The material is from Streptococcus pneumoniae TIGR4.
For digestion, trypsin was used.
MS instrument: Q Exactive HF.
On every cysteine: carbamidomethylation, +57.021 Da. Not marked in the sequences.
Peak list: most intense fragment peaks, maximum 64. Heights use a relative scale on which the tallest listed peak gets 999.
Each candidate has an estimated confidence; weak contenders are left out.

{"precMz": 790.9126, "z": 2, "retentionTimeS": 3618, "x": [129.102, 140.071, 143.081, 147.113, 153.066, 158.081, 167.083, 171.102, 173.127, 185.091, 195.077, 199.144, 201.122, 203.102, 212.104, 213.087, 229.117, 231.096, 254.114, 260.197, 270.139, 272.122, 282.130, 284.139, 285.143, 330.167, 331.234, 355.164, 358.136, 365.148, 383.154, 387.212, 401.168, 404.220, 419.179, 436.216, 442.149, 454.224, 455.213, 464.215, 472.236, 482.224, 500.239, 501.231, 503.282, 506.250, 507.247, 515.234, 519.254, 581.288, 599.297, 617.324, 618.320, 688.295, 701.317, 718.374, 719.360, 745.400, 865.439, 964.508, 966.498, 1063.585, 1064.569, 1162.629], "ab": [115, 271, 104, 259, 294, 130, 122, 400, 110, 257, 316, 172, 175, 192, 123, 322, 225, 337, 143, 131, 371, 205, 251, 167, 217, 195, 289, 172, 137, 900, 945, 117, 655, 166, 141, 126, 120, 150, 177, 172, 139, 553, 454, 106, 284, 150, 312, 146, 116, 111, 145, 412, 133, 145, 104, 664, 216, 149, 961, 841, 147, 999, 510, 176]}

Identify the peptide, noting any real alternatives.
ETSTVVVFTNGDAIK (almost certain, 99%)

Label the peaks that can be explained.
147.113 -> y1; 260.197 -> y2; 331.234 -> y3; 503.282 -> y5; 718.374 -> y7; 865.439 -> y8; 1063.585 -> y10; 1162.629 -> y11; 231.096 -> b2; 419.179 -> b4; 617.324 -> b6; 964.508 -> b9; 129.102 -> y1-H2O; 213.087 -> b2-H2O; 401.168 -> b4-H2O; 500.239 -> b5-H2O; 599.297 -> b6-H2O; 203.102 -> a2; 173.127 -> internal TV-CO; 199.144 -> internal VV; 201.122 -> internal TV; 358.136 -> internal NGDA

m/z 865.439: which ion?
The ion at m/z 865.439 is y8, corresponding to the last 8 residues (FTNGDAIK), charge 1+.

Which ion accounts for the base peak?
The peak at m/z 1063.585 belongs to y10, i.e. the last 10 residues (VVFTNGDAIK), charge 1+.

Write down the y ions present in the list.
y1, y2, y3, y5, y7, y8, y10 and y11.